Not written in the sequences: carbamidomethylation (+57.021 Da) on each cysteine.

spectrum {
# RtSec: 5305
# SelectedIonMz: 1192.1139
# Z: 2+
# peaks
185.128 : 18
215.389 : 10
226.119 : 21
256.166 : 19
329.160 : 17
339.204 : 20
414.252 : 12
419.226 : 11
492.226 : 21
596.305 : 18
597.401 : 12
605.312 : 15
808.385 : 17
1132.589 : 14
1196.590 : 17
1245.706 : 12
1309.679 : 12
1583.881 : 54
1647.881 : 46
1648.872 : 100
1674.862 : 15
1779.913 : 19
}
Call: IAAWYMPQIILM[Oxidation]KPDGTQYK, fairly confident
Theoretical neutral mass: 2382.2116 Da | Error: +0.7 ppm | Cleavages seen: 8 of 19 | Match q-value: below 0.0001 | Observed mass: 2382.213 Da | Stretches of unproven order: I1-A2, W4-Y5, P7-I9, L11-K13, P14-D15, G16-K20
Peak assignments: {"y5+": 596.305, "y7+": 808.385, "y10+": 1196.590, "y11+": 1309.679, "y14+": 1647.881, "b2+": 185.128, "b3+": 256.166, "b5+": 605.312, "y14-CH4SO+": 1583.881, "internal AAW": 329.160, "internal PQI": 339.204, "internal AAWY": 492.226}

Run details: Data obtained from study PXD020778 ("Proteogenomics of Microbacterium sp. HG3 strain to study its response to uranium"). The biological source of the sample is Microbacterium sp. Conditions of this sample: strain: HG3. Proteins were subjected to digestion with trypsin. Acquisition instrument: Q Exactive HF.